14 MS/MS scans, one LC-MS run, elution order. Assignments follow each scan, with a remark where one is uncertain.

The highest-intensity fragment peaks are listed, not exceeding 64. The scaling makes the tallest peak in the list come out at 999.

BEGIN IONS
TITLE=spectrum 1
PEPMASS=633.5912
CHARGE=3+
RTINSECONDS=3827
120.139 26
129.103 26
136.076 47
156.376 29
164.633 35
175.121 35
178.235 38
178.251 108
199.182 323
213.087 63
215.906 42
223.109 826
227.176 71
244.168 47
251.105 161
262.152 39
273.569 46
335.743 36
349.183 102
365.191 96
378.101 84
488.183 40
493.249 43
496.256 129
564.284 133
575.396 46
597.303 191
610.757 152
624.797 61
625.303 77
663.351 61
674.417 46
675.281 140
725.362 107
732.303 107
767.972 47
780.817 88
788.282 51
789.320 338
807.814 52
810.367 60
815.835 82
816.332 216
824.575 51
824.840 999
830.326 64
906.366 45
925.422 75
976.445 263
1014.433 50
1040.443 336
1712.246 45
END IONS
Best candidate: SYANNESPC[+57.0215]EQTFSSR + a sodium ion in place of a proton (+21.982 Da) (site open)
Match confidence: 0.90
Taxon: Caenorhabditis elegans
Matched peaks:
136.076: immonium Y
175.121: y1
223.109: a2
251.105: b2
262.152: y2
349.183: y3
496.256: y4
597.303: y5
675.281: y11^2
725.362: y6
732.303: y12^2
780.817: y13-NH3^2
788.282: b7
789.320: y13^2
815.835: y14-H2O^2
816.332: y14-NH3^2
824.840: y14^2
906.366: y15^2
1014.433: y8

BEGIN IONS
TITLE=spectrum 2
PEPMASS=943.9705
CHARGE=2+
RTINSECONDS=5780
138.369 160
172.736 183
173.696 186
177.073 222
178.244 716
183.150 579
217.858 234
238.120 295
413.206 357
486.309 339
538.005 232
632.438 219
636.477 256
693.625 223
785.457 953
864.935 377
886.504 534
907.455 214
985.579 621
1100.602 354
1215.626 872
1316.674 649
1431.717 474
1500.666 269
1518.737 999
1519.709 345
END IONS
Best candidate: GTPISDTN[+0.9840]DVTPTTPITR
Match confidence: 0.99
Modified residues: deamidation on N8
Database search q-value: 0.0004
Taxon: Caenorhabditis elegans
Residues whose order the peaks leave open: G1-T2, P3-I4, P12-T14, P15-R18
Matched peaks:
238.120: b3-H2O
413.206: internal-PISD
486.309: y4
785.457: y7
864.935: y16^2
886.504: y8
985.579: y9
1100.602: y10
1215.626: y11
1316.674: y12
1431.717: y13
1518.737: y14

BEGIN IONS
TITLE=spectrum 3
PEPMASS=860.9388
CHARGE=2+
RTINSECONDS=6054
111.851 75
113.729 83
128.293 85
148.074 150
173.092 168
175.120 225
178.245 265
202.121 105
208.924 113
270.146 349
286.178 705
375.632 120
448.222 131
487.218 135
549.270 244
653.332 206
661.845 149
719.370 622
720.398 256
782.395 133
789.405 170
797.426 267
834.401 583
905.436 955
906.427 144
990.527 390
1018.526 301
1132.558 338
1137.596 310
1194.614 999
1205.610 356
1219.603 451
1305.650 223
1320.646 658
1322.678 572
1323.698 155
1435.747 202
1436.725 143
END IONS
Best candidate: LSSITSNLAN[+0.9840]GITGSER
Match confidence: 0.99
Modified residues: deamidation on N10
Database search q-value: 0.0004
Taxon: Caenorhabditis elegans
Residues whose order the peaks leave open: L1-I4, G11-I12, G14-E16
Matched peaks:
175.120: y1
270.146: b3-H2O
448.222: y4
549.270: y5
719.370: y7
834.401: y8
905.436: y9
1018.526: y10
1132.558: y11
1219.603: y12
1320.646: y13

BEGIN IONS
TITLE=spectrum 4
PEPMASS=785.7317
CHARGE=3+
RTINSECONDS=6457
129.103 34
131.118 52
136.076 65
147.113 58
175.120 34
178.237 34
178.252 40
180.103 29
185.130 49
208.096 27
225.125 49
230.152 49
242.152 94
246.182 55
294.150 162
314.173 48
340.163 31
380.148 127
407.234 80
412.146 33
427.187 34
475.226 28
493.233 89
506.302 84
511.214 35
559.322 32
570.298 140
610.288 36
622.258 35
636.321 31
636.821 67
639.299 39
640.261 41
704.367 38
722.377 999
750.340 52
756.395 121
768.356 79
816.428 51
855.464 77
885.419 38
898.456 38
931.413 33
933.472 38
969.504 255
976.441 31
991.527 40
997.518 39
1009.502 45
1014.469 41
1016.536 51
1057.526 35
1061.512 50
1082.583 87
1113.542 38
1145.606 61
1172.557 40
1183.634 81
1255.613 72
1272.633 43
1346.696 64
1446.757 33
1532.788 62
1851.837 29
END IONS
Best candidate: LQESEVHSVYTLNVN[-17.0265]GQEVVK
Match confidence: 0.50
Alternative assignments: LQESEVHSVYTLNVNGQ[-17.0265]EVVK (0.20)
Positional isomers that this scan does not fully resolve.
Matched peaks (first sequence):
129.103: y1-H2O
136.076: immonium Y
147.113: y1
225.125: b2-NH3
242.152: b2
246.182: y2
412.146: internal-N[-17.0265]GQE
756.395: y7
855.464: y8
969.504: y9
1009.502: b9
1057.526: y19^2
1082.583: y10
1172.557: b10
1183.634: y11
1255.613: b11-H2O
1346.696: y12
1532.788: y14

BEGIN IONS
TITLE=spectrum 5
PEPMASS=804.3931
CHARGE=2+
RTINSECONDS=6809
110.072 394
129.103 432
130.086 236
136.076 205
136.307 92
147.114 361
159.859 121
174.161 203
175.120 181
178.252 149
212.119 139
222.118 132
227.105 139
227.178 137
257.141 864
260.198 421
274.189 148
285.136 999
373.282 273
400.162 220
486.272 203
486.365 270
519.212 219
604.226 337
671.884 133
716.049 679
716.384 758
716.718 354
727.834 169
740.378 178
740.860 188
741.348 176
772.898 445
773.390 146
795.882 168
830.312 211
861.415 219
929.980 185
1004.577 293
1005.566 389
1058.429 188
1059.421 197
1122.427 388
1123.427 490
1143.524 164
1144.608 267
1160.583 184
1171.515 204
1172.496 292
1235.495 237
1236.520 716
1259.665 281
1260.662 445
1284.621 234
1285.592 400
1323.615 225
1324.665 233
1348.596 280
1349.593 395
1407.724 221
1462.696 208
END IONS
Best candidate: HFN[+0.9840]GM[+15.9949]PEYELLIK
Match confidence: 0.99
Modified residues: deamidation on N3 and oxidation on M5
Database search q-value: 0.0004
Taxon: Caenorhabditis elegans
Residues whose order the peaks leave open: H1-F2, G4-M5, P6-E7, Y8-E9
Matched peaks:
110.072: immonium H
129.103: y1-H2O
130.086: y1-NH3
136.076: immonium Y
147.114: y1
257.141: a2
260.198: y2
285.136: b2
373.282: y3
400.162: b3
486.365: y4
519.212: internal-PEYE
604.226: b5
795.882: parent-NH3^2
830.312: b7
1004.577: y8
1058.429: b9-CH4SO
1122.427: b9
1123.427: b9+i
1171.515: b10-CH4SO
1235.495: b10
1259.665: y11-CH4SO
1348.596: b11
1349.593: b11+i

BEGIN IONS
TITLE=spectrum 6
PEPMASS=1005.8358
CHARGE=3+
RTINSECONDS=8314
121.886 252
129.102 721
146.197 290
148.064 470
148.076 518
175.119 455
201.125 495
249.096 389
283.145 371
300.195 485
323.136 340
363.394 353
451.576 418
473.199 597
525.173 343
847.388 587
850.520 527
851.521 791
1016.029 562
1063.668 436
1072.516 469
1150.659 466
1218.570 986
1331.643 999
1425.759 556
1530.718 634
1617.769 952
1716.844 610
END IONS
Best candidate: DNKDADVLINSIVSAQLNEKDDDVVER picked at isotope +1
Match confidence: 0.90
Modified residues: none
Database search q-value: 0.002
Taxon: Caenorhabditis elegans
Residues whose order the peaks leave open: D1-D4, A5-I12, S14-Q16, N18-K20, D21-E26
Matched peaks:
175.119: y1
300.195: internal-SIV
473.199: b4
847.388: y7
1218.570: y10
1331.643: y11
1617.769: y14
1716.844: y15

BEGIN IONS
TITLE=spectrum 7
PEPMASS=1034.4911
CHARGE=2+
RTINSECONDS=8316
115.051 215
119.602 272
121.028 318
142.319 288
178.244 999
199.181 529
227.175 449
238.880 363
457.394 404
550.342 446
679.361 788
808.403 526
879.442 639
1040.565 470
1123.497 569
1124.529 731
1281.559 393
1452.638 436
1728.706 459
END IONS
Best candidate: LLLDC[+57.0215]SEIDEAEQYVNR picked at isotope +1
Match confidence: 0.90
Modified residues: carbamidomethylation on C5
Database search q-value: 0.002
Taxon: Caenorhabditis elegans
Residues whose order the peaks leave open: L3-C5, S6-I8, D9-E10, Q13-R17
Matched peaks:
199.181: a2
227.175: b2
679.361: y5
808.403: y6
879.442: y7
1123.497: y9
1452.638: y12

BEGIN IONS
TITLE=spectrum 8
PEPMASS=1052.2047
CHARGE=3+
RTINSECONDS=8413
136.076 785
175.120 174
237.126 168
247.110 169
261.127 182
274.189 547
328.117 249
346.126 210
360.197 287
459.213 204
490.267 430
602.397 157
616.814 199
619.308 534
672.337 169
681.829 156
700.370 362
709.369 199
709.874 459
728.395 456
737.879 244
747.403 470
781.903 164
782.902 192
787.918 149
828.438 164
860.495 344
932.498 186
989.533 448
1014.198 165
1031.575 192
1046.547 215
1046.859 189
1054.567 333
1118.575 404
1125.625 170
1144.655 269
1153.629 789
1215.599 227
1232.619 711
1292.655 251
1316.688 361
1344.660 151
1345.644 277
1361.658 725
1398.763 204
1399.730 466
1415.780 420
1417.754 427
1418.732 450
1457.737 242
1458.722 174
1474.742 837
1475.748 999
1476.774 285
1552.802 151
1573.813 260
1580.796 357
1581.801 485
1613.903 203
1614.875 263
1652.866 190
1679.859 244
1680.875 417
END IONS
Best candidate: DTELIRPQTVYTYVLENEELKESEVR picked at isotope +1
Match confidence: 0.99
Modified residues: none
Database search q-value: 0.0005
Taxon: Caenorhabditis elegans
Residues whose order the peaks leave open: D1-E3, I5-R6, P7-T9, S23-E24
Matched peaks:
136.076: immonium Y
175.120: y1
237.126: y4-NH3^2
274.189: y2
328.117: b3-H2O
346.126: b3
459.213: b4
490.267: y4
616.814: y10^2
619.308: y5
672.337: y11-H2O^2
700.370: b12-H2O^2
709.369: b12^2
709.874: b12^2+i
728.395: b6
737.879: y12^2
747.403: y6
781.903: b13-H2O^2
860.495: y7
989.533: y8
1054.567: b9
1118.575: y9
1153.629: b10
1215.599: y10-NH3
1232.619: y10
1316.688: b11
1344.660: y11-NH3
1361.658: y11
1399.730: b12-H2O
1417.754: b12
1457.737: y12-NH3
1474.742: y12
1475.748: y12+i
1552.802: a13
1573.813: y13
1580.796: b13
1581.801: b13+i
1679.859: b14
1680.875: b14+i

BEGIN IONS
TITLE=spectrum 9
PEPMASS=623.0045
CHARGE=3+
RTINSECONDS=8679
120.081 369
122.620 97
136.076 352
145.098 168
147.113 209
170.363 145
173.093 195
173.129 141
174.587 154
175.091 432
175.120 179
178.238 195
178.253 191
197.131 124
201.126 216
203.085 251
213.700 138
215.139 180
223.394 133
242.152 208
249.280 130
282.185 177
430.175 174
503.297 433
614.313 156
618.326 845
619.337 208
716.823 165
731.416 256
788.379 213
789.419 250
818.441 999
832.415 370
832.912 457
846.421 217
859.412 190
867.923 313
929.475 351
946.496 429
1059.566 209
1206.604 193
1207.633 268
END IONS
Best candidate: TATFSISVLQSLDTQVR picked at isotope +1
Match confidence: 0.99
Modified residues: none
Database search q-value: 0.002
Residues whose order the peaks leave open: T1-A2, T3-L9, T14-V16
Matched peaks:
120.081: immonium F
145.098: a2
173.093: b2
173.129: internal-SI-CO
175.120: y1
201.126: internal-SI
242.152: internal-LQ
503.297: y4
618.326: y5
731.416: y6
789.419: b8-H2O
818.441: y7
929.475: y8-NH3
946.496: y8

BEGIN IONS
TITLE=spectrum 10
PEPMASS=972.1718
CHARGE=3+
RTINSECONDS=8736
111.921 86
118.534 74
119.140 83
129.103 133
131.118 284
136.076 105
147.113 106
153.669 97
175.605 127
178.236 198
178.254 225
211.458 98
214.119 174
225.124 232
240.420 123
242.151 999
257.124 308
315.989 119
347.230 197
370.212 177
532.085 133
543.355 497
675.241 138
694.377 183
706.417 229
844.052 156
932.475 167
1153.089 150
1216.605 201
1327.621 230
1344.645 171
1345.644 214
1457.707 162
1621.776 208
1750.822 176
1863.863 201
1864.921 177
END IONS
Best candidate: LQLGAQQVNVLEYLQEEDHYPVTVK picked at isotope +1
Match confidence: 0.90
Modified residues: none
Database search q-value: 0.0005
Taxon: Caenorhabditis elegans
Residues whose order the peaks leave open: L1-Q2, L3-L14, E16-H19, P21-V22, T23-V24
Matched peaks:
129.103: y1-H2O
136.076: immonium Y
147.113: y1
214.119: internal-VN
225.124: b2-NH3
242.151: b2
257.124: internal-QQ
347.230: y3
370.212: internal-QLGA
543.355: y5
706.417: y6
1216.605: y10
1327.621: y11-NH3
1344.645: y11
1345.644: y11+i

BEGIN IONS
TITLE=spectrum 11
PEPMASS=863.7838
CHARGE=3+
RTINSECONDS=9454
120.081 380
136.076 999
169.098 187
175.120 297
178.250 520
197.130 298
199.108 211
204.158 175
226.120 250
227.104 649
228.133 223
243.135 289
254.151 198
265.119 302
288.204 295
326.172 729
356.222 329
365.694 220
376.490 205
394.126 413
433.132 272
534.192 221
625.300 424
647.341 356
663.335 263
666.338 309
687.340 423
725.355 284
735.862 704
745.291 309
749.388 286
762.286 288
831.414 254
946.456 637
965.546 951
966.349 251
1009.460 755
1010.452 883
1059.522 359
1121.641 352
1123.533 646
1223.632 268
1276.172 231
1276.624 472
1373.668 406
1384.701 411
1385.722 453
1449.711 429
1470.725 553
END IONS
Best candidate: LEIIVPQ[+0.9840]PEVPPPAVPMDYAWAR
Match confidence: 0.85
Modified residues: deamidation on Q7
Taxon: Caenorhabditis elegans
Residues whose order the peaks leave open: L1-E2, I4-V10, P13-V15, P16-D18, Y19-A22
Matched peaks:
136.076: immonium Y
175.120: y1
243.135: b2
326.172: internal-VPQ[+0.9840]
356.222: b3
666.338: y5
687.340: y12^2
735.862: y13^2
1009.460: y8
1276.624: y11
1373.668: y12
1470.725: y13

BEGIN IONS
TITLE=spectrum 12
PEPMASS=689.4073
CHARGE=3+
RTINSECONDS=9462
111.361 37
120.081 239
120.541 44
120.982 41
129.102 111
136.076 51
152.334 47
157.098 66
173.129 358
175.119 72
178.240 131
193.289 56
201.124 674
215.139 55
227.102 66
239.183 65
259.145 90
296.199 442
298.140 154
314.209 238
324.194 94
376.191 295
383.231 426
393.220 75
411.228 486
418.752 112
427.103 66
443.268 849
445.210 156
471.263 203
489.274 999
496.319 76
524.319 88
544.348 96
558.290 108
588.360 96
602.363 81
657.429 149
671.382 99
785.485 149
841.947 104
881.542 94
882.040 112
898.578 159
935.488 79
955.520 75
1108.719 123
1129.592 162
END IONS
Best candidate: GVFPEAIKDPIIQIANLVK picked at isotope +1
Match confidence: 0.90
Modified residues: none
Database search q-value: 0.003
Taxon: Caenorhabditis elegans
Residues whose order the peaks leave open: G1-V2, P4-D9, P10-I11, A15-K19
Matched peaks:
120.081: immonium F
129.102: a2
157.098: b2
544.348: y5
657.429: y6
785.485: y7
881.542: y16^2
882.040: y16^2+i
898.578: y8
1108.719: y10

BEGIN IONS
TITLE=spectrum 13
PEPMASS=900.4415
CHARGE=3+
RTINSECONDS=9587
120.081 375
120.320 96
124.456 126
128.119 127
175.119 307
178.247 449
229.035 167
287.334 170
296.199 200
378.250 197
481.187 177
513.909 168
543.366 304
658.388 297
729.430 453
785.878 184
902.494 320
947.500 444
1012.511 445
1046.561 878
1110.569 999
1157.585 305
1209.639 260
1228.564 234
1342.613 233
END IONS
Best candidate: LSLADAGDGLEDANFVYAM[+15.9949]ADAAILR picked at isotope +1
Match confidence: 0.90
Modified residues: oxidation on M19
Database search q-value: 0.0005
Taxon: Caenorhabditis elegans
Residues whose order the peaks leave open: L1-A13, A18-M19, A22-L25
Matched peaks:
120.081: immonium F
175.119: y1
296.199: b3-H2O
543.366: y5
658.388: y6
729.430: y7
947.500: y9
1046.561: y10-CH4SO
1110.569: y10
1209.639: y11
1228.564: b13
1342.613: b14

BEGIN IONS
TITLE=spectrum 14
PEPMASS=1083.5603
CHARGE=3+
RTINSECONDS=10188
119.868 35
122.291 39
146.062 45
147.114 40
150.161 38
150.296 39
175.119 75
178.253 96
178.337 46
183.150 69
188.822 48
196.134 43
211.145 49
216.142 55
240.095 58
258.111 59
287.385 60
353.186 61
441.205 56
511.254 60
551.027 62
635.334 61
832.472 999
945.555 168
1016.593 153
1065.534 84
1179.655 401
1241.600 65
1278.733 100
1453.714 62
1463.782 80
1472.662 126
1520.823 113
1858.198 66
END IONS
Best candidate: EQLSASVLVAGWDEELGGQVYAIPIGGFVSR picked at isotope +1
Match confidence: 0.90
Modified residues: none
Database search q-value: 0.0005
Taxon: Caenorhabditis elegans
Residues whose order the peaks leave open: E1-Q2, L3-L16, G17-Q19, P24-S30
Matched peaks:
175.119: y1
183.150: internal-IP-CO
211.145: internal-IP
240.095: b2-H2O
258.111: b2
353.186: b3-H2O
441.205: b4-NH3
511.254: b5-H2O
832.472: y8
945.555: y9
1016.593: y10
1179.655: y11
1278.733: y12
1520.823: y15

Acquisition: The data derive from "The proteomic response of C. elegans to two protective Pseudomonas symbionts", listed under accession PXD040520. The sample was obtained from Caenorhabditis elegans. Experimental condition: material: whole body; genotype: wild type; treatment: Pseudomonas lurida MYb11; time: 12 h post L4 (young adult); medium: peptone-free medium plates. Digested with trypsin. The peptide ions were fragmented by HCD; the mass spectrometer was Orbitrap Fusion Lumos.